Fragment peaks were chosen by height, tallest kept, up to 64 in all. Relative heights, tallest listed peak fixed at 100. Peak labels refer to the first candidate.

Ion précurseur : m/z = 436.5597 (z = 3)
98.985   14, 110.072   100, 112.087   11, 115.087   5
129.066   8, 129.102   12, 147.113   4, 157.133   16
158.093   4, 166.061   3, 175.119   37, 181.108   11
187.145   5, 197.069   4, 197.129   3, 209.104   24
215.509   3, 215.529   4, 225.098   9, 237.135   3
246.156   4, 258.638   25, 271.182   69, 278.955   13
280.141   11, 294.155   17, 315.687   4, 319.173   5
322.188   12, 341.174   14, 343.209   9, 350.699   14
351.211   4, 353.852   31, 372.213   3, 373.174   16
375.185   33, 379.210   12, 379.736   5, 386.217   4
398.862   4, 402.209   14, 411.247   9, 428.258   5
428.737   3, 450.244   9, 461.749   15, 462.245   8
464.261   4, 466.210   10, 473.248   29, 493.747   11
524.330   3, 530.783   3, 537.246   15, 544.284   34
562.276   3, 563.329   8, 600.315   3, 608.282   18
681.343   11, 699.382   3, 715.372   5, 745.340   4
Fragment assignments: 175.119 (y1 +R); 319.173 (y3 +SG); 466.210 (y4 +M(ox)); 537.246 (y5 +A); 608.282 (y6 +A); 745.340 (y7 +H); 373.174 (y7(2+)); 493.747 (y10(2+) +AAV); 562.276 (y11(2+) +H); 375.185 (y11(3+)); 398.862 (y12(3+) +A); 322.188 (b3 +LAH); 464.261 (b5 +AA); 563.329 (b6 +V); 350.699 (b7(2+) +H); 386.217 (b8(2+) +A); 158.093 (y1-NH3); 402.209 (y4-CH4SO); 225.098 (y4-NH3(2+)); 473.248 (y5-CH4SO); 544.284 (y6-CH4SO); 681.343 (y7-CH4SO); 341.174 (y7-CH4SO(2+)); 461.749 (y10-CH4SO(2+)); 157.133 (a2); 280.141 (internal-AHA); 379.210 (internal-HAAV); 110.072 (imm H); 112.087 (imm R-NH3)
Leading candidate: LAHAAVHAAM(ox)SGR
Conf.: secure, 99%
Close rivals: nothing close
Modifications: oxidation on M10
Molecular formula: C54H90N20O16S
Calculated mass: 1306.6564 Da
Share of listed intensity explained: 59%
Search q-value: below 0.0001
Observed mass: 1306.657 Da

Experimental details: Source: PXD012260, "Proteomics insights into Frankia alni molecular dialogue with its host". The biological material was derived from Frankia alni ACN14a. Enzyme: trypsin. For these measurements the instrument was Q Exactive.